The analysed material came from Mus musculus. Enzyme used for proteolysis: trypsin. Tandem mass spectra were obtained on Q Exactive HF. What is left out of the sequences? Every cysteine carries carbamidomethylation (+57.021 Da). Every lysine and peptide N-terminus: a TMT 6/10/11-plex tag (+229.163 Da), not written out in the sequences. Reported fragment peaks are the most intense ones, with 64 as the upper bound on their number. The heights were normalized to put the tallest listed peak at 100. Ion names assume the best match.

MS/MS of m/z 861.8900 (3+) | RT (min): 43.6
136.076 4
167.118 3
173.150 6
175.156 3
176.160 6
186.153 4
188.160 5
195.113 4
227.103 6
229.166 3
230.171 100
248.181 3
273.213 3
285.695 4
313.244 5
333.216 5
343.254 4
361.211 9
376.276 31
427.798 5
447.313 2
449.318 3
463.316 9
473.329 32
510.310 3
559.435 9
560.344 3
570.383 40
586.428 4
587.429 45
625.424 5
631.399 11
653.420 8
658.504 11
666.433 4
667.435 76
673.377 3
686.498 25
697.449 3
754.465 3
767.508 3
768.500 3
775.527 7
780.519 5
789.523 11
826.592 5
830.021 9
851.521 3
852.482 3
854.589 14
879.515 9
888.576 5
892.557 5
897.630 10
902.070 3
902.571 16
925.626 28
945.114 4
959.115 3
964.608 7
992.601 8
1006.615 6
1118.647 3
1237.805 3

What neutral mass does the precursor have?
2582.648 Da [(m/z − 1.00728) × 3].

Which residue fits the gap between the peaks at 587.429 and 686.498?
It works out to 99.069, which fits valine (V) (residue mass 99.068).

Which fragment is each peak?
- internal-PP-28, 167.118
- internal-PP, 195.113
- internal-PE, 227.103
- whole tag, 230.171
- y3^2, 285.695
- y1, 376.276
- b4^2, 427.798
- b5^2, 463.316
- y2, 473.329
- a1, 559.435
- y3, 570.383
- b1, 587.429
- internal-PPTK, 653.420
- a2, 658.504
- y4, 667.435
- b2, 686.498
- internal-KPEI, 697.449
- y5, 780.519
- b9^2, 789.523
- a4, 826.592
- y11^2, 830.021
- b4, 854.589
- internal-PPTKPE, 879.515
- a5, 897.630
- b11^2, 902.571
- b5, 925.626
- b12^2, 959.115
- y7, 1006.615

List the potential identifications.
KVPAAPPTKPEIPPPK 0.99